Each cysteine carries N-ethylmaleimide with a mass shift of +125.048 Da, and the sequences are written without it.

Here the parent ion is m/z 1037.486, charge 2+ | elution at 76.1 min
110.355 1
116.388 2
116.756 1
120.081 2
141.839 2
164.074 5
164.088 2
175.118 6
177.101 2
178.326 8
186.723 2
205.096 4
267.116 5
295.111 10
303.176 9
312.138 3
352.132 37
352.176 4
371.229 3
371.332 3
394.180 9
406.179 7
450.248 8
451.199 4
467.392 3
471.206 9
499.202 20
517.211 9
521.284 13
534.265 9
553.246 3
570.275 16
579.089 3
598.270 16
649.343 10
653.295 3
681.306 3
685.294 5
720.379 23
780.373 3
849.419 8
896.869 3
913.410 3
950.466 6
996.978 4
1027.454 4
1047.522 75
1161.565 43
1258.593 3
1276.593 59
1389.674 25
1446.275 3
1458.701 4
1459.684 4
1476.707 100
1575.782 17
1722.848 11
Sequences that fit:
1) GFM[Oxidation]FVSLDNPTEAQAFQR (confident, 99%)
Modified residues: oxidation on M3 | Protein match: Eukaryotic translation initiation factor 3 subunit B (PRT1, A0A0K3CEB3) | Position in protein: 81-98 | Taxon: Rhodotorula toruloides | Stretches of unproven order: G1-F2
Annotated peaks: 120.081 is F immonium, 175.118 is y1+, 177.101 is a2+, 205.096 is b2+, 267.116 is internal FM[Oxidation]-CO, 295.111 is internal FM[Oxidation], 303.176 is y2+, 352.132 is b3+, 394.180 is internal M[Oxidation]FV, 450.248 is y3+, 471.206 is a4+, 499.202 is b4+, 521.284 is y4+, 570.275 is a5+, 598.270 is b5+, 649.343 is y5+, 685.294 is b6+, 720.379 is y6+, 780.373 is b7-H2O+, 849.419 is y7+, 913.410 is b8+, 950.466 is y8+, 1027.454 is b9+, 1047.522 is y9+, 1161.565 is y10+, 1258.593 is y11-H2O+, 1276.593 is y11+, 1389.674 is y12+, 1458.701 is y13-H2O+, 1459.684 is y13-NH3+, 1476.707 is y13+, 1575.782 is y14+, 1722.848 is y15+

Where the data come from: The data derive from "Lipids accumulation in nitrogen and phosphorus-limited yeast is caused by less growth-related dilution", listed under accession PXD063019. Species listed for the study: Yarrowia lipolytica and Rhodotorula toruloides. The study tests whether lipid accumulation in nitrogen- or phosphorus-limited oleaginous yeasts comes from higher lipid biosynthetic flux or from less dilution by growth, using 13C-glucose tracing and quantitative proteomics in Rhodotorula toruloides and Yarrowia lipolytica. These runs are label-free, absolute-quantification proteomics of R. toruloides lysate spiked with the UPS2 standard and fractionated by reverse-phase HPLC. The sample: strain: IFO0880; material: cells; method: label-free data-dependent acquisition, Orbitrap Fusion Lumos. The digesting enzyme was trypsin. Ion dissociation was performed by HCD.